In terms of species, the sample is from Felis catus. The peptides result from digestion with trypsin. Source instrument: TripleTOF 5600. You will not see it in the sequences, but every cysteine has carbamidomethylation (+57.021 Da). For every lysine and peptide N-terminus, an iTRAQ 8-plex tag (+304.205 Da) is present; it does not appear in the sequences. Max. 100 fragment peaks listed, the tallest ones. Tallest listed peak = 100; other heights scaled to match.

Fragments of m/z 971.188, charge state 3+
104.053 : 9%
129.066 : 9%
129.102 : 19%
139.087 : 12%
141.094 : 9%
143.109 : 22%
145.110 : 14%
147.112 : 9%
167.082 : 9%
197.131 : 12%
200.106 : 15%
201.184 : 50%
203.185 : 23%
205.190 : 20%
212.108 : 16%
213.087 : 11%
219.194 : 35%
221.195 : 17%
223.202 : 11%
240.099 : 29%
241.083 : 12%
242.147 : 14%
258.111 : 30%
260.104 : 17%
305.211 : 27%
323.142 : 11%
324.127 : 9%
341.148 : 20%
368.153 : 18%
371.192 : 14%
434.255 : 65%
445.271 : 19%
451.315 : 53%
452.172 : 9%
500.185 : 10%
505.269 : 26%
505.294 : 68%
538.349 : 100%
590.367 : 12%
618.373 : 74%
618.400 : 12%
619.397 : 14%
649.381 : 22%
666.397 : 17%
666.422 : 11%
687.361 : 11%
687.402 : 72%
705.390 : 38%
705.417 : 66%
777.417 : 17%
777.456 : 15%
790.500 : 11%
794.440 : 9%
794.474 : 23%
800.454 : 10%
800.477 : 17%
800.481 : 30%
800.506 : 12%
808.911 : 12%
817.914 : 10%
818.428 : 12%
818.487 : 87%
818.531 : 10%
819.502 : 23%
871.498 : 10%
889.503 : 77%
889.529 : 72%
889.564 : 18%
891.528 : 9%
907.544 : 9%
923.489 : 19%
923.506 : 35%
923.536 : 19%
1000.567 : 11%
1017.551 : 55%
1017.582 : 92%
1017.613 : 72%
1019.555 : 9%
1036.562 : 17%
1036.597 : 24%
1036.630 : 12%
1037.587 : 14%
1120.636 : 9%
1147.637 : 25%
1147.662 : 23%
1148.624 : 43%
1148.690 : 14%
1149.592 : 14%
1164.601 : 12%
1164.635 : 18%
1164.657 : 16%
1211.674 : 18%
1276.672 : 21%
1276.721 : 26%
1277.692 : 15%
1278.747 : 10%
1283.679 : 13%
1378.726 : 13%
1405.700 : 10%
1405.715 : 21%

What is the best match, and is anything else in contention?
EALSLAQMQEQTLQLEQQSK (0.99)

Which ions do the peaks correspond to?
imm. M at 104.053, internal-LQ at 242.147, internal-QM at 260.104, tag ion at 305.211, internal-QLE at 371.192, b1 at 434.255, y1 at 451.315, b2 at 505.294, y2 at 538.349, b3 at 618.373, y3-NH3 at 649.381, y3 at 666.397, b4-H2O at 687.402, b4 at 705.417, y4-NH3 at 777.456, a5 at 790.500, y4 at 794.474, b5-H2O at 800.481, b5 at 818.487, b6 at 889.529, y5 at 923.506, b7-NH3 at 1000.567, b7 at 1017.582, y6-NH3 at 1019.555, y6 at 1036.597, a8 at 1120.636, y7-NH3 at 1147.637, b8 at 1148.624, y7 at 1164.657, b9 at 1276.672, b10 at 1405.715

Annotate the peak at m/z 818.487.
m/z 818.487 is identified as b5, representing the first 5 residues (EALSL), charge 1+.

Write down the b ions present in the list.
b1, b2, b3, b4, b5, b6, b7, b8, b9 and b10.

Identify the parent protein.
AAA+ ATPase domain-containing protein (ATAD3A, A0ABI7YH97), residues 72 to 91.